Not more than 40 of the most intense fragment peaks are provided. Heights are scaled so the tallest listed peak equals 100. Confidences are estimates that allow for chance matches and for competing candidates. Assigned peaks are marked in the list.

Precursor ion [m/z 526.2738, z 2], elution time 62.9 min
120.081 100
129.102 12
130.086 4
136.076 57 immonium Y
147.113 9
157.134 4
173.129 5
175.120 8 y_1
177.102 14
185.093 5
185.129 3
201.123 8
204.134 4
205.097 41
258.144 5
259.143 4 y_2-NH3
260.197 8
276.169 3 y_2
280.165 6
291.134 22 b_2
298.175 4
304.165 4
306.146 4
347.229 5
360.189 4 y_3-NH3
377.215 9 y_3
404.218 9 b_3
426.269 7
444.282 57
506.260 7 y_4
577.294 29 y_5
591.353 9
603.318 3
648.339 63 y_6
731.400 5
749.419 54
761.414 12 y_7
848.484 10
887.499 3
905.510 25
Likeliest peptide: [Formyl]-VYLAAETTR (0.85)
Elemental formula: C46H74N12O16
Monoisotopic mass: 1050.5346 Da
Share of listed intensity explained: 35%
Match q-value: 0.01
Order taken from the database: V1-Y2

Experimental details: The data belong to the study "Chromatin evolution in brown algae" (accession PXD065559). Conditions of this sample: organism: Undaria pinnatifida; medium: Provasoli enriched seawater; extract: acid-extracted histones, in-gel trypsin digest; method: Orbitrap Astral, data-dependent acquisition. Enzyme used for proteolysis: trypsin. Fragmentation technique: HCD.